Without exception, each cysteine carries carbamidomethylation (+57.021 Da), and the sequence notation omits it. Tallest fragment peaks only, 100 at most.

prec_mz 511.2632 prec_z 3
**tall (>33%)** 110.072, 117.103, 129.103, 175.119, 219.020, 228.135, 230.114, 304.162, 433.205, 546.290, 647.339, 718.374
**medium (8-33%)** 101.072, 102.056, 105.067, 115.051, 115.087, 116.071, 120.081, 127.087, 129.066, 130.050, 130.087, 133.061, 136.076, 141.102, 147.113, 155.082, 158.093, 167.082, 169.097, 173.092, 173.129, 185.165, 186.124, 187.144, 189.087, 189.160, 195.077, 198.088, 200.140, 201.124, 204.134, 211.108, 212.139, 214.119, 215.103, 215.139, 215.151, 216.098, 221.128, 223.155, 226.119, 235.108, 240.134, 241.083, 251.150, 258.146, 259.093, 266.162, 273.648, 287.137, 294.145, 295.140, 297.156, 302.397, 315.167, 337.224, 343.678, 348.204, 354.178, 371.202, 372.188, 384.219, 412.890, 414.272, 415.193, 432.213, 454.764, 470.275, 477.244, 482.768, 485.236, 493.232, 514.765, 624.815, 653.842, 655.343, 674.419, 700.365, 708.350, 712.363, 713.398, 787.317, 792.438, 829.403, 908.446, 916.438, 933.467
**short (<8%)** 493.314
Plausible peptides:
  VQK(+114.04)ESQATLEER (99%)
Mods: a diglycine remnant of ubiquitin on K3
Chemical formula: C62H106N20O25
Calculated monoisotopic mass: 1530.7638 Da
Mass error: +2.6 ppm
Intensity explained: 40%
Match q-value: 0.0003
Protein: Protein O-GlcNAcase (OGA, O60502)
Residues whose order the peaks leave open: V1-Q2
Assignments: y1 at 175.119; y2 at 304.162; y3 at 433.205; y4 at 546.290; y4++ at 273.648; y5 at 647.339; y6 at 718.374; y8 at 933.467; b2 at 228.135; b3 at 470.275; b5++ at 343.678; y1-NH3 at 158.093; y2-NH3 at 287.137; y3-H2O at 415.193; y5-H2O++ at 315.167; y6-H2O at 700.365; y7-NH3 at 829.403; y8-NH3 at 916.438; y11-NH3++ at 708.350; b2-NH3 at 211.108; b8-NH3++ at 485.236; a2 at 200.140; imm Q at 101.072; imm E at 102.056

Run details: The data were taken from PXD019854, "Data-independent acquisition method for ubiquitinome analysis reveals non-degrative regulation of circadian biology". Taxon: Homo sapiens. Lysis in SDC buffer, reduction/alkylation, trypsin/LysC digestion; basic reversed-phase fractionation into 96 fractions concatenated into pools; K-ε-GG antibody diGly enrichment; nanoLC (50 cm C18) on Q Exactive HF-X, DDA Top12 HCD for library. Conditions of this sample: strain: U2OS; material: cells; treatment: MG132 (proteasome inhibitor); dose: 10 µM; time: 4 h; medium: DMEM with 10% fetal bovine serum; extract: diGly (K-ε-GG) antibody enrichment; fraction: pool P2. Cleavage enzyme: trypsin. Fragmentation by HCD.